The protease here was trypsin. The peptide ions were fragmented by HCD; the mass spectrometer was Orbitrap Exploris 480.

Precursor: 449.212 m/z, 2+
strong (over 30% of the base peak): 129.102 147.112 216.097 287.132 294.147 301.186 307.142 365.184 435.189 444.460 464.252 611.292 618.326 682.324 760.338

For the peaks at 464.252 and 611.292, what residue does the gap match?
It works out to 147.040, which fits methionine (M) with oxidation (residue mass 147.035).

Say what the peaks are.
147.112 y1, 294.147 y2, 365.184 y3, 464.252 y4, 611.292 y5, 682.324 y6, 216.097 b2, 287.132 b3, 129.102 y1-H2O, 301.186 y3-CH4SO, 618.326 y6-CH4SO

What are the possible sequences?
TNAM[Oxidation]VAM[Oxidation]K
Probability: 99%
Competing matches: none in contention

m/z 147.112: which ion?
Identity of m/z 147.112: y1 - the last residue (K), charge 1+.

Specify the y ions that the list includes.
y1, y2, y3, y4, y5 and y6.

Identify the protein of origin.
Cyclin-dependent kinase 1 (cdk-1, P34556), residues 44 to 51.